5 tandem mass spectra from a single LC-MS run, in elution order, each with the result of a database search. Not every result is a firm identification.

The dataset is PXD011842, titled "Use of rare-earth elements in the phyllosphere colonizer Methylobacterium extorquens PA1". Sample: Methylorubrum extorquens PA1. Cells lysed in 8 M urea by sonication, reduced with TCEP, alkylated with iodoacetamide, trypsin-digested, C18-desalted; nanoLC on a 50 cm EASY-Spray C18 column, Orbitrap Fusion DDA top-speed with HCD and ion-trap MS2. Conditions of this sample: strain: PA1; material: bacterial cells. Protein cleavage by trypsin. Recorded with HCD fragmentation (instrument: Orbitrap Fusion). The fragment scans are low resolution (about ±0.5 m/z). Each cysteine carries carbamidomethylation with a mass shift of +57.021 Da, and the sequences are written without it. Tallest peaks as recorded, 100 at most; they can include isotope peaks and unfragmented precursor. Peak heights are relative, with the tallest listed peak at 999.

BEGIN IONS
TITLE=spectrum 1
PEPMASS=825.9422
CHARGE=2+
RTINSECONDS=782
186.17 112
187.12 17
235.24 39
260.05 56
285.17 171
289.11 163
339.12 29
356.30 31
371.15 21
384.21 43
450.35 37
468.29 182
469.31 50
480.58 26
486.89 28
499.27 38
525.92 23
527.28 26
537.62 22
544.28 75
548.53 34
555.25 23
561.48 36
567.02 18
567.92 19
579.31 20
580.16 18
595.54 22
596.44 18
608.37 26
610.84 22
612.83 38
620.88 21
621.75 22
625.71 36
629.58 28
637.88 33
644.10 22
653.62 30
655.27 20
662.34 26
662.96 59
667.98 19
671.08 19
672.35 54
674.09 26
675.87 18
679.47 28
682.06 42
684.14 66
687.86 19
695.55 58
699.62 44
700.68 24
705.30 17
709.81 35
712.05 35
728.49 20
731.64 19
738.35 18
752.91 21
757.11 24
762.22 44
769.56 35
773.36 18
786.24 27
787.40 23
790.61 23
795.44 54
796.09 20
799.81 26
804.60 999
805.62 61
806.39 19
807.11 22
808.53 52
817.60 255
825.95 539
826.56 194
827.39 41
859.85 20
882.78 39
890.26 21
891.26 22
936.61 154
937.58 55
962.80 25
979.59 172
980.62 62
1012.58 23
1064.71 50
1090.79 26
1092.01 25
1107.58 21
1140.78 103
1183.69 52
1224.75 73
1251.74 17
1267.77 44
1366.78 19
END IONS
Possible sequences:
1. GQVVCKPGSVK[+43.0058]PHSK (very likely)
Mods: carbamylation on K11 | Error: +1.6 ppm | Explained intensity: 21% | Backbone bonds with an ion: 9 of 14 | Measured neutral mass: 1649.870 Da | Residues whose order the peaks leave open: G1-Q2, G8-V10, H13-K15
Assignments: 371.15 = y3; 468.29 = y4; 979.59 = y9; 1107.58 = y10; 1267.77 = y11; 186.17 = b2; 285.17 = b3; 384.21 = b4; 544.28 = b5; 672.35 = b6; 769.56 = b7; 1012.58 = b10; 1183.69 = b11; 450.35 = y4-H2O; 527.28 = b5-NH3; 356.30 = a4; 469.31 = y4 13C; 980.62 = y9 13C

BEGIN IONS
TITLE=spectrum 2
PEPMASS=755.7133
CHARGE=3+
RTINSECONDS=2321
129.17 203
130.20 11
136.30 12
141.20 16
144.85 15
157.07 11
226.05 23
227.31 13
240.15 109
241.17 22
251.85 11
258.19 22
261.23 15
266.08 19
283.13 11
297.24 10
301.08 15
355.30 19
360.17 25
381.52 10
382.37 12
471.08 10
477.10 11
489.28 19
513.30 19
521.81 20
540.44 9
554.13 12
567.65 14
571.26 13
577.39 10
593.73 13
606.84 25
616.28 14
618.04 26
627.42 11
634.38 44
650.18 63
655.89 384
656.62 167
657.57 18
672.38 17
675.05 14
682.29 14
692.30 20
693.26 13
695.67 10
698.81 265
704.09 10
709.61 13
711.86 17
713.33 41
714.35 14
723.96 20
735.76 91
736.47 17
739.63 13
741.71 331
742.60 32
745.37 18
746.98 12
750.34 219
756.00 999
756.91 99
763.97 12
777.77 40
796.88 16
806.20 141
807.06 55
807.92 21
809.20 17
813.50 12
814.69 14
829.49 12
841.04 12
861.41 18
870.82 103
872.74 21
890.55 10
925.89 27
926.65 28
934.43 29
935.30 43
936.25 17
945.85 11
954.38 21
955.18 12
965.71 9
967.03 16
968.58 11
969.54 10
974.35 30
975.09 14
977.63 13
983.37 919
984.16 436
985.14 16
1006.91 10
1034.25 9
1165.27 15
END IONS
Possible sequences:
1. EK[+43.0058]PQEGEIVAVGPGARDEQGR (likely)
2. [+43.0058]-EKPQEGEIVAVGPGARDEQGR (long shot)
Measured neutral mass: 2264.118 Da
Assignments (top candidate): 360.17 = y3; 489.28 = y4; 521.81 = y10²⁺; 606.84 = y12²⁺; 656.62 = y13²⁺; 806.20 = y16²⁺; 870.82 = y17²⁺; 934.43 = y18²⁺; 983.37 = y19²⁺; 655.89 = y19³⁺; 954.38 = b8; 955.18 = b8 13C

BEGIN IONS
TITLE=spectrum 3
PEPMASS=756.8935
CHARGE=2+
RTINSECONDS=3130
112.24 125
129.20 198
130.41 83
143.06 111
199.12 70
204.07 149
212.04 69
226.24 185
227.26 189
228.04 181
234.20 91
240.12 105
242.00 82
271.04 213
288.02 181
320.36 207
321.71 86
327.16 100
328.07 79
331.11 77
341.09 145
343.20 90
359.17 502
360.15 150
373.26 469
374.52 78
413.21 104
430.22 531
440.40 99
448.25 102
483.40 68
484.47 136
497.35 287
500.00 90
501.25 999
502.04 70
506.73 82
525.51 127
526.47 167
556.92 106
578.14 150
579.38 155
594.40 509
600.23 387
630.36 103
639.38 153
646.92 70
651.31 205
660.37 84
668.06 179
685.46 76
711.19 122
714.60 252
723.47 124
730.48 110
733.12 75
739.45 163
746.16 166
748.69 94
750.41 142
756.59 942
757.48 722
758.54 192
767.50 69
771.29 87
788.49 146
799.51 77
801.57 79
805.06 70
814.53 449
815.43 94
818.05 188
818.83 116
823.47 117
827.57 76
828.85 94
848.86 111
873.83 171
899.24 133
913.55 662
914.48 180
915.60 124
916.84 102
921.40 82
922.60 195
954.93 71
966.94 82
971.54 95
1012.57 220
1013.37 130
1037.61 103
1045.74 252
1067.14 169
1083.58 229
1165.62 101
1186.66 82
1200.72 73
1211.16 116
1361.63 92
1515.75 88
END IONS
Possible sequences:
1. [+43.0058]-VSEAAVVGYPHNVK (very likely)
Mods: carbamylation on the N-terminus | Error: -0.5 ppm | Explained intensity: 36% | Backbone bonds with an ion: 8 of 13 | Source protein: Acetyl-coenzyme A synthetase (acsA, A9W5V0) | Position in protein: 541-554 | Protein's organism: Methylorubrum extorquens | Measured neutral mass: 1511.772 Da | Residues whose order the peaks leave open: S2-E3, G8-Y9, H11-K14
Assignments: 497.35 = y4; 594.40 = y5; 814.53 = y7; 913.55 = y8; 1012.57 = y9; 1083.58 = y10; 578.14 = y11²⁺; 143.06 = b1; 359.17 = b3; 430.22 = b4; 501.25 = b5; 600.23 = b6; 129.20 = y1-H2O; 343.20 = y3-NH3; 739.45 = y6-H2O; 212.04 = b2-H2O; 341.09 = b3-H2O; 483.40 = b5-H2O; 331.11 = a3; 815.43 = y7 13C; 914.48 = y8 13C; 1013.37 = y9 13C

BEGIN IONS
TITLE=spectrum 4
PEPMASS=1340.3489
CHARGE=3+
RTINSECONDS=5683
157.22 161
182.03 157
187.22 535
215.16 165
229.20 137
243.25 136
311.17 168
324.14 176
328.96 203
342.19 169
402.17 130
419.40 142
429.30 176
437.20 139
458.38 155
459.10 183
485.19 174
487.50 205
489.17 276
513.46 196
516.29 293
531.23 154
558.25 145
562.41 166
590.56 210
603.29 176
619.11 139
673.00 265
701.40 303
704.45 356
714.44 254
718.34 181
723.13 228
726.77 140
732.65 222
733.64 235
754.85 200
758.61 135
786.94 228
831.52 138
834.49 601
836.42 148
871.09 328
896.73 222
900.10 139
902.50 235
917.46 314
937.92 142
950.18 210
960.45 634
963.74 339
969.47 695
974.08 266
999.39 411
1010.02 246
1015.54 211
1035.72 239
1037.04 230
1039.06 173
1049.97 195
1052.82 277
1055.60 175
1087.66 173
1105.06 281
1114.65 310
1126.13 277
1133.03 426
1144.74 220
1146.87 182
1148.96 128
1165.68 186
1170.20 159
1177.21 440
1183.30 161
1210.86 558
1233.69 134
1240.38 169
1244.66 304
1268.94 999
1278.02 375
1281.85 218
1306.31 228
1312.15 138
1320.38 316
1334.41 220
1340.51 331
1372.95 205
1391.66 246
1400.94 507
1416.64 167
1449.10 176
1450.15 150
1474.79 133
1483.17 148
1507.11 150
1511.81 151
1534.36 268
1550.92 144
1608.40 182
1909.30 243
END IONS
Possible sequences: none found
Measured neutral mass: 4018.025 Da

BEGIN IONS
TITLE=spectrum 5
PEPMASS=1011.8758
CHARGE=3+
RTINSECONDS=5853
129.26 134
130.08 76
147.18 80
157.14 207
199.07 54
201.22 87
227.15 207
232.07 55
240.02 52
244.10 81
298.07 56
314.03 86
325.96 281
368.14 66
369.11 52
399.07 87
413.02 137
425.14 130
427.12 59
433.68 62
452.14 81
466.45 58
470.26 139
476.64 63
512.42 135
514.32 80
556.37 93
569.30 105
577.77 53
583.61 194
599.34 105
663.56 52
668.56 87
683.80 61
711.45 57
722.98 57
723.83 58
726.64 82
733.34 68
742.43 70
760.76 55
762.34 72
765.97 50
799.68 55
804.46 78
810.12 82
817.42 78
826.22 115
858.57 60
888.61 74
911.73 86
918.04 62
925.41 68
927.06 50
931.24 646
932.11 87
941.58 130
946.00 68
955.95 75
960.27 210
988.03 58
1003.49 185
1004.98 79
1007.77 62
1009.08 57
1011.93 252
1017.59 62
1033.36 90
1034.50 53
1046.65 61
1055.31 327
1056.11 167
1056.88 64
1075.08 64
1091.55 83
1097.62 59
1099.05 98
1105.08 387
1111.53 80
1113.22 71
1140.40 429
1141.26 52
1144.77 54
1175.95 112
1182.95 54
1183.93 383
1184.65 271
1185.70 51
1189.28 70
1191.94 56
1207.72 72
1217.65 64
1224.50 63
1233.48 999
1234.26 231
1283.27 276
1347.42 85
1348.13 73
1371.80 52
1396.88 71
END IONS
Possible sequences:
1. [+43.0058]-ISPEVVSAVTQIDEPSKLADTVGSHLAVK (very likely)
Mods: carbamylation on the N-terminus | Error: +0.8 ppm | Explained intensity: 40% | Backbone bonds with an ion: 13 of 28 | Source protein: Lon protease (lon, A0AAX3WQH4) | Position in protein: 155-183 | Protein's organism: Methylorubrum extorquens | Measured neutral mass: 3032.606 Da | Residues whose order the peaks leave open: T10-L18, A19-D20, T21-V22, G23-V28
Assignments: 147.18 = y1; 711.45 = y7; 911.73 = y9; 1097.62 = y11; 1055.31 = y20²⁺; 1105.08 = y21²⁺; 1140.40 = y22²⁺; 1183.93 = y23²⁺; 1233.48 = y24²⁺; 1347.42 = y26²⁺; 931.24 = y27³⁺; 157.14 = b1; 244.10 = b2; 470.26 = b4; 569.30 = b5; 668.56 = b6; 452.14 = b4-H2O; 129.26 = a1 or y1-H2O; 826.22 = b8 or y16²⁺; 960.27 = b18-H2O²⁺ or y28³⁺